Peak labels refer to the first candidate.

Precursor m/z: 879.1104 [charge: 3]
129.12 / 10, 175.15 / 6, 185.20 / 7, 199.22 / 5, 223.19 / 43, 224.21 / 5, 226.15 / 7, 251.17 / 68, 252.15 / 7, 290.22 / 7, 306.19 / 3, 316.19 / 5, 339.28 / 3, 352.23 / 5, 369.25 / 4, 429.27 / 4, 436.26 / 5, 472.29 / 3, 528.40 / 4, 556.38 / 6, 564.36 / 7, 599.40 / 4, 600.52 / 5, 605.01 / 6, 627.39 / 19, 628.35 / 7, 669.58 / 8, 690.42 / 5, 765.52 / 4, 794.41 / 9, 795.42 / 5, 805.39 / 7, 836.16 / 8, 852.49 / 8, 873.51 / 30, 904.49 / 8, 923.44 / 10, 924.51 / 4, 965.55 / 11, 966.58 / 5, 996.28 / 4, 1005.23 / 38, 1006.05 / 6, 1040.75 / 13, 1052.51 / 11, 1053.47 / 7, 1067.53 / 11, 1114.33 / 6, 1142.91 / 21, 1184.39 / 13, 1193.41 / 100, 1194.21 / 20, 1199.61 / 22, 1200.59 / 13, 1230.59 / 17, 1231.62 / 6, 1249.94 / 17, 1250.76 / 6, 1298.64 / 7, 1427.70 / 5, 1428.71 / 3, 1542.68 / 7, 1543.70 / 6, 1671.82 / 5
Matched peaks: {"y1": 175.15, "a2": 223.19, "b2": 251.17, "b3": 352.23, "y3": 436.26, "b5": 556.38, "y4": 564.36, "a6": 599.40, "y9 2+": 600.52, "b11 2+": 605.01, "b6": 627.39, "b6 M+1": 628.35, "b12 2+": 669.58, "y6": 794.41, "y6 M+1": 795.42, "y13 2+": 836.16, "b8": 852.49, "precursor-H2O 3+": 873.51, "y7": 923.44, "y7 M+1": 924.51, "b9": 965.55, "b9 M+1": 966.58, "y16 2+": 1005.23, "y17 2+": 1040.75, "y8": 1052.51, "y8 M+1": 1053.47, "y18 2+": 1114.33, "y19 2+": 1142.91, "y20-H2O 2+": 1184.39, "y20 2+": 1193.41, "y9": 1199.61, "y9 M+1": 1200.59, "y21 2+": 1249.94, "y10": 1298.64, "y11": 1427.70, "y11 M+1": 1428.71, "y12": 1542.68, "y12 M+1": 1543.70}
What it could be:
1. HLTGFAPQIKDEVFEETEKNFR (99%)
PTMs: none
Molecular formula: C119H179N31O37
Precursor mass error: +0.6 ppm
Bonds covered: 18 of 21
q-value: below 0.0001
Protein: Dynamin-binding protein (DNMBP, Q6XZF7)
Taxon: Homo sapiens
Residues whose order the peaks leave open: P7-Q8, T17-E18, N20-F21

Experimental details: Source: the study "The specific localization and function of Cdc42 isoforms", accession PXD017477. Species: Homo sapiens. Recorded for this sample: strain: HEK; material: cell lysate; extract: GFP-Trap immunoprecipitation, on-bead trypsin/LysC digest; time: 2 days after transfection. Proteolysis was carried out with trypsin. Mass spectrometer Orbitrap Fusion, fragmentation HCD. Low-resolution MS/MS; allow 0.5 m/z on fragment masses.